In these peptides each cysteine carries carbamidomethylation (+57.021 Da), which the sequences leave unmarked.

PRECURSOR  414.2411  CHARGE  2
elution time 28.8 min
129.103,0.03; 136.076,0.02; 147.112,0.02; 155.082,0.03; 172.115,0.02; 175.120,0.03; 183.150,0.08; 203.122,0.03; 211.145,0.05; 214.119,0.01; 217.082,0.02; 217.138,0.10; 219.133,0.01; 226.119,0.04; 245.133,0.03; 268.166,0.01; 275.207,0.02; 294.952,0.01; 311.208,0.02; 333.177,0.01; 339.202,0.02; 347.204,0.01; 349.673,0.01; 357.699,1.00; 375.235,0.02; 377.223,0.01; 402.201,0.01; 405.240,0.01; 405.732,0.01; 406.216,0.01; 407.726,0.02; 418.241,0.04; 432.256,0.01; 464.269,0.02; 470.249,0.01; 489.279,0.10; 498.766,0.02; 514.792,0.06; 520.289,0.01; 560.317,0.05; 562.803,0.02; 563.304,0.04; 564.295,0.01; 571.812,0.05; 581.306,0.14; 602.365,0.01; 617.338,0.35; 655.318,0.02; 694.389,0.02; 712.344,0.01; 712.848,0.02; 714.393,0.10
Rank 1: LPGAGGSLR (prob. 99%)
Elemental formula: C35H62N12O11; Theoretical neutral mass: 826.4661 Da; Mass error: +1.9 ppm; From protein: Transmembrane protein 131-like (TMEM131L, A2VDJ0); Residues: 733-741; Measured neutral mass: 826.468 Da; Residues whose order the peaks leave open: S7-L8
Peak annotations: 155.082 int PG, 175.120 y1, 183.150 a2, 211.145 b2, 226.119 int PGA, 268.166 b3, 311.208 a4, 339.202 b4, 357.699 y8++, 375.235 y3, 405.240 precursor-H2O++, 405.732 precursor-NH3++, 432.256 y4, 489.279 y5, 560.317 y6, 617.338 y7, 714.393 y8

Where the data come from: Sample species: Homo sapiens. Proteolytic enzyme: trypsin. Fragmentation used: HCD.